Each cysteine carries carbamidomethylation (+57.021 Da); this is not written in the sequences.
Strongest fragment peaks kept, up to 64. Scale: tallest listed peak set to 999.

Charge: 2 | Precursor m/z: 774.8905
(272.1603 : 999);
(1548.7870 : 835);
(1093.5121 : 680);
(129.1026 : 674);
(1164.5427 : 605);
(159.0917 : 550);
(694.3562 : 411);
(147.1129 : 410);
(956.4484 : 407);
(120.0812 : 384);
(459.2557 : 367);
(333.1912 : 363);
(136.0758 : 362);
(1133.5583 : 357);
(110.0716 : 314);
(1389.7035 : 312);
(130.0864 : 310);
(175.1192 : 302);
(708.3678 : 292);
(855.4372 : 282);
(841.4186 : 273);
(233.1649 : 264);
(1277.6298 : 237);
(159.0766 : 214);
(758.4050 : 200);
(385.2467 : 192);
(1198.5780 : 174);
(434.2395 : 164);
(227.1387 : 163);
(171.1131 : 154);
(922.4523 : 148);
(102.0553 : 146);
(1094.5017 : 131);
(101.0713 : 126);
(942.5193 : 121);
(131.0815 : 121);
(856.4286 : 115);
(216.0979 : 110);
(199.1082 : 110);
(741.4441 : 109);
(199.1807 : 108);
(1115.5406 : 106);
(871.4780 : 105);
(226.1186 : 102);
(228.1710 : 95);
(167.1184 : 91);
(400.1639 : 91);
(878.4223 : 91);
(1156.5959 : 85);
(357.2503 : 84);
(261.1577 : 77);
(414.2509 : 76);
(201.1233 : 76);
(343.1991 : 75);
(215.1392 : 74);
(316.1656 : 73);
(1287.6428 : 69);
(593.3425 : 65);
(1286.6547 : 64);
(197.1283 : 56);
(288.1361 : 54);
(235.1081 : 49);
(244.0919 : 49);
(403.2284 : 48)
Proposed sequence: SALIAHDFPYTWK
Confidence: 90%
Modifications: none
Chemical formula: C75H105N17O19
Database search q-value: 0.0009
From protein: Flagellar attachment zone protein 1 conserved domain-containing protein (1F7.250, Q586D0)
Species: Trypanosoma brucei
Precursor neutral mass: 1547.766 Da
Fragment annotation: 110.0716 is Imm-H, 120.0812 is Imm-F, 129.1026 is y1-H2O, 130.0864 is y1-NH3, 131.0815 is a2, 136.0758 is Imm-Y, 147.1129 is y1, 159.0766 is b2, 159.0917 is Imm-W, 272.1603 is b3, 288.1361 is internal-TW, 316.1656 is y2-NH3, 333.1912 is y2, 357.2503 is a4, 385.2467 is b4, 400.1639 is internal-HDF, 434.2395 is y3, 593.3425 is b6, 694.3562 is y5, 708.3678 is b7, 841.4186 is y6, 855.4372 is b8, 956.4484 is y7, 1093.5121 is y8, 1115.5406 is b10, 1164.5427 is y9, 1198.5780 is b11-H2O, 1277.6298 is y10, 1548.7870 is prec

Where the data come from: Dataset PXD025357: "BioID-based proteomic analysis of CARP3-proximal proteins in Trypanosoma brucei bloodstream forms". The sample was taken from Trypanosoma brucei. Recorded for this sample: material: cells; time: bloodstream form. Protein digestion was performed with trypsin. What were the spectra measured on? Q Exactive. Fragment m/z values are singly charged equivalents where a charge could be assigned, and as recorded otherwise.